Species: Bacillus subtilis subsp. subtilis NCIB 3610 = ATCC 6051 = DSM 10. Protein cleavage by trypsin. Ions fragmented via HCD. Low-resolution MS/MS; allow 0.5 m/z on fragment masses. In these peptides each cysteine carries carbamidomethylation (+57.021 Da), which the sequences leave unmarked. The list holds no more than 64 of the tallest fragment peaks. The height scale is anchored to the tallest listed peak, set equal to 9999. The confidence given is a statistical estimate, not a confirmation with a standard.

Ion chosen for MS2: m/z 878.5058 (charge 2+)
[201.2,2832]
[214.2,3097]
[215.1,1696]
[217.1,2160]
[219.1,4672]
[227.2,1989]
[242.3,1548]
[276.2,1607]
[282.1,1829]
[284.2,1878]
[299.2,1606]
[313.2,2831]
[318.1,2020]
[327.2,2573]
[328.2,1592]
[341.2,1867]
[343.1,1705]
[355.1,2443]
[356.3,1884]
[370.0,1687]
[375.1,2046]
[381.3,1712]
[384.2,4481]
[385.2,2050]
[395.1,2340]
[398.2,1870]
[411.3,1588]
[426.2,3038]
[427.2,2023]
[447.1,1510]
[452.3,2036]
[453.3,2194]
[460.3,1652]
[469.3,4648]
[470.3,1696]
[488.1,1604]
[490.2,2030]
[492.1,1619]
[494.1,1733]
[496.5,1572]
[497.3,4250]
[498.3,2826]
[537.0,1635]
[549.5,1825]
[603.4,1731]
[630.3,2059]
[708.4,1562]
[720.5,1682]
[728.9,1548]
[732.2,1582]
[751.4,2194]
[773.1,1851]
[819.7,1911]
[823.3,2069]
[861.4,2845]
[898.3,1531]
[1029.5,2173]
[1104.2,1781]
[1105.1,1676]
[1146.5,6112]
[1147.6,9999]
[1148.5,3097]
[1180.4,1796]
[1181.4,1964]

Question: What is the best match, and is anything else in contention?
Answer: AAALGLLPEFGLIDVEK
Reliability: very likely, 90%

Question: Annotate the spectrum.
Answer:
276.2 y2+
375.1 y3+
490.2 y4+
603.4 y5+
1146.5 y10+
630.3 y11++
214.2 b3+
327.2 b4+
384.2 b5+
497.3 b6+
299.2 a4+
469.3 a6+